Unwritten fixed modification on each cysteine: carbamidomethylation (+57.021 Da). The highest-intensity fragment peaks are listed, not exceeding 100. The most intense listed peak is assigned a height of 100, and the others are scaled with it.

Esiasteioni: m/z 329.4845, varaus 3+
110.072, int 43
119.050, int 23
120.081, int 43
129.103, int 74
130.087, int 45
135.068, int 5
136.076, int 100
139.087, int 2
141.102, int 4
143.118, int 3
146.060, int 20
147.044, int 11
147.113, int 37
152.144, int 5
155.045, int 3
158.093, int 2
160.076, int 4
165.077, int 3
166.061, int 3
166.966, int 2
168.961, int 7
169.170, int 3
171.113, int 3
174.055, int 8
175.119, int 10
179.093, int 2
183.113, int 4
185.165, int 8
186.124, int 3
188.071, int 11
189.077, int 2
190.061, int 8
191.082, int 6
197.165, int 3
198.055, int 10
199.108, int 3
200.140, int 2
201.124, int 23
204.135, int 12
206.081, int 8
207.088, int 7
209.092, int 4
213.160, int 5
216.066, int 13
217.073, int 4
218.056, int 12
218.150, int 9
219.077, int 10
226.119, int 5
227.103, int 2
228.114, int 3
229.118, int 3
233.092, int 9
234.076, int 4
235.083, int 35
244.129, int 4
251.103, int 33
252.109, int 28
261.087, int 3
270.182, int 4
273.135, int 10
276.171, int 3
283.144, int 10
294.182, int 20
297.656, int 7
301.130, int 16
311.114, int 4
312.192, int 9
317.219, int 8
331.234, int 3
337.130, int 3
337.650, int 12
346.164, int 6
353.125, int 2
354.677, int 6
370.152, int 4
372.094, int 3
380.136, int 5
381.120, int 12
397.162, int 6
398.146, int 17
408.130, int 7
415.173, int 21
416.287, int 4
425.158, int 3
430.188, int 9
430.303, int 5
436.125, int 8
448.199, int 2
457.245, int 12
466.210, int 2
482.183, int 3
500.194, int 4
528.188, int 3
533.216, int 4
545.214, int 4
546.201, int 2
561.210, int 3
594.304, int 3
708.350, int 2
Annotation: immonium Y 136.076, y1-H2O+ 129.103, y1-NH3+ 130.087, immonium H 110.072, immonium F 120.081, y1+ 147.113, a2+ 251.103, int YNH 415.173, y2+ 294.182, y3+ 457.245, y4++ 297.656, y5-NH3++ 346.164, y5++ 354.677, y4+ 594.304, y2-H2O+ 276.171, b2-H2O+ 261.087, int HYF 448.199, y5+ 708.350
Proposed sequence: DYNHYFK (99%)
Modified residues: none | Chemical formula: C47H59N11O13 | Calculated mass: 985.4294 Da | Mass error: +2.3 ppm | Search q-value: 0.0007 | Protein match: Keratin, type I cytoskeletal 19 (Krt19, P19001) | Organism: Mus musculus | Precursor neutral mass: 985.432 Da | Stretches of unproven order: D1-Y2

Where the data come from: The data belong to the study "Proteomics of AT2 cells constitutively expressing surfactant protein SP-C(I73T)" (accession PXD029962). The origin of the sample is Mus musculus. Recorded for this sample: strain: C57BL/6J; material: isolated lung alveolar type 2 cells; genotype: wild type (WT/CreERT). Proteins were digested with trypsin. These are HCD spectra acquired on Q Exactive HF.